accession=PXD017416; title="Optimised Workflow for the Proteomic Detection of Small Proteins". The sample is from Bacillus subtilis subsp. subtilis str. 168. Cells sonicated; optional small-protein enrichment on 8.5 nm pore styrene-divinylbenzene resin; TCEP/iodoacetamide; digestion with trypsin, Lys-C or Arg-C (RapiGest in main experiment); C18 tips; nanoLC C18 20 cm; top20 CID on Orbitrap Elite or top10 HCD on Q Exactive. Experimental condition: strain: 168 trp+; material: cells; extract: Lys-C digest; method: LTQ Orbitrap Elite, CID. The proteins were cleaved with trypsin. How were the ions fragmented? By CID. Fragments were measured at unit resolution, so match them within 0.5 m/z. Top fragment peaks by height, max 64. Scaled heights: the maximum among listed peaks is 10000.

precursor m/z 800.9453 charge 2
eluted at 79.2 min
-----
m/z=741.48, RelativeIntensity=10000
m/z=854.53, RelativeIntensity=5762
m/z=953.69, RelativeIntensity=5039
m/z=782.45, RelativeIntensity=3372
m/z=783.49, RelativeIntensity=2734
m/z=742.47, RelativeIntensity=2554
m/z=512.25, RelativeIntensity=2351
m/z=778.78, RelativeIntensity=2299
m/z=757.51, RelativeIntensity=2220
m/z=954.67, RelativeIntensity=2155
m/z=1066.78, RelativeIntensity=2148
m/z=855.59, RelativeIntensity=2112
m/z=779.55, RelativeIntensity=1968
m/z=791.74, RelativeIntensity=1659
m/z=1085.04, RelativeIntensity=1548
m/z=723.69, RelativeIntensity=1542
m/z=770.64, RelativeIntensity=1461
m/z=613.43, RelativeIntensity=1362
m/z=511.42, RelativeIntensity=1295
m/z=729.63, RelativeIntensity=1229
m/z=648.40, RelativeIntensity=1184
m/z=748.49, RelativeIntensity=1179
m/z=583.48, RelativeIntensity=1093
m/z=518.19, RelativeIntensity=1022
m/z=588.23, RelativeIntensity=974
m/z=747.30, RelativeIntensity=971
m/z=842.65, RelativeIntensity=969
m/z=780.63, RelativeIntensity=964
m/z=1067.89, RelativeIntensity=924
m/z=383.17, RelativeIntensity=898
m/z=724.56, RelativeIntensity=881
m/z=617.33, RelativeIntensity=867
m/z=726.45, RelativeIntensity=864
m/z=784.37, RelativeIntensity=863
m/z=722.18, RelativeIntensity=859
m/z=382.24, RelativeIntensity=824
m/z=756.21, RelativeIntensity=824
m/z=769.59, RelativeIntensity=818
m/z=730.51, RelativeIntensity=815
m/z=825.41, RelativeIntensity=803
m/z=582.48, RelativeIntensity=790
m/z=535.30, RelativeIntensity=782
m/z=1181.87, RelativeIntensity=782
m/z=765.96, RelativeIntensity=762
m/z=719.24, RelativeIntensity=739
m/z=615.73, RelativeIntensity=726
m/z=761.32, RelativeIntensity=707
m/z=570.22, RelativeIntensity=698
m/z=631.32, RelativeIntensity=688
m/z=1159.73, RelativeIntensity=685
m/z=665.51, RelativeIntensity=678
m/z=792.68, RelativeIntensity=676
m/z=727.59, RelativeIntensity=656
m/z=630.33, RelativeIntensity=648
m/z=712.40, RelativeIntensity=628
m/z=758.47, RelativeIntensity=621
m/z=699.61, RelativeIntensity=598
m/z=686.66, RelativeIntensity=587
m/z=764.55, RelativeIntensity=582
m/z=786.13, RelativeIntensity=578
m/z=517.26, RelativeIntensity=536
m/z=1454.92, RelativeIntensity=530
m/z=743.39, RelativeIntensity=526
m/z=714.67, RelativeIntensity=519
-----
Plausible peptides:
#1 TGFNDIVLPNRGGLK | 0.99
Chemical formula: C71H117N21O21
Theoretical neutral mass: 1599.8733 Da
Error: +1.7 ppm
Cleavages seen: 7 of 14
From protein: Uncharacterized protein YydD (yydD, Q45598)
Position in protein: 156-170
Protein's organism: Bacillus subtilis
Precursor neutral mass: 1599.876 Da
Residues the ladder does not order: T1-G2, F3-N4, P9-L14
Peaks accounted for: 741.48 [y7] | 854.53 [y8] | 953.69 [y9] | 1066.78 [y10] | 1181.87 [y11] | 722.18 [y13^2+] | 535.30 [b5] | 648.40 [b6] | 747.30 [b7] | 1454.92 [b14] | 582.48 [y11-H2O^2+] | 517.26 [b5-H2O] | 518.19 [b5-NH3] | 630.33 [b6-H2O] | 631.32 [b6-NH3] | 742.47 [y7 13C] | 855.59 [y8 13C] | 954.67 [y9 13C] | 1067.89 [y10 13C]